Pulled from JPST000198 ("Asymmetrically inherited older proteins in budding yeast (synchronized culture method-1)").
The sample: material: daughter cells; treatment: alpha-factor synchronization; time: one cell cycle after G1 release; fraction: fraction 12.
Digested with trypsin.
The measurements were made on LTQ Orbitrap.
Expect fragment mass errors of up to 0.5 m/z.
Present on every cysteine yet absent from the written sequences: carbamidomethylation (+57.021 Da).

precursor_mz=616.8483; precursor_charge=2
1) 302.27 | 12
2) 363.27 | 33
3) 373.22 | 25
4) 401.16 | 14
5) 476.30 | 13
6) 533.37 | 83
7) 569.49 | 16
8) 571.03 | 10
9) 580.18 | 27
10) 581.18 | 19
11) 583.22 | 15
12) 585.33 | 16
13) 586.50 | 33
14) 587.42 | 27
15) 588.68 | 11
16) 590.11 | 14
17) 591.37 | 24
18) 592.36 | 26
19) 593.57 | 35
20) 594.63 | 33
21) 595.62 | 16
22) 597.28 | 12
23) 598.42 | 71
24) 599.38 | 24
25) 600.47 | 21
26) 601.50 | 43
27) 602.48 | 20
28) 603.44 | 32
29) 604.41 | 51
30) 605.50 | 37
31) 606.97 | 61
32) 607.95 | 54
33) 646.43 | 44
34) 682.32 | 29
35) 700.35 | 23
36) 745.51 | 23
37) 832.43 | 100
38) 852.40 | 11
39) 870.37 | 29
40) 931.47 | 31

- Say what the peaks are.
  363.27	y3
476.30	y4
533.37	y5
646.43	y6
745.51	y7
832.43	y8
931.47	y9
588.68	y11²⁺
302.27	b3
401.16	b4
700.35	b7
870.37	b9
569.49	b6-H2O
682.32	b7-H2O
852.40	b9-H2O
373.22	a4 or y7²⁺

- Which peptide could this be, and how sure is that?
  GPFVSVLGLSEK, 0.99

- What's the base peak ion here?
  The ion observed at m/z 832.43 is y8. It represents the last 8 residues (SVLGLSEK), charge 1+.

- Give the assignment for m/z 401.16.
  What appears at m/z 401.16 is b4, namely the first 4 residues (GPFV), charge 1+.

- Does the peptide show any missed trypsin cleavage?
  Missed sites: 0.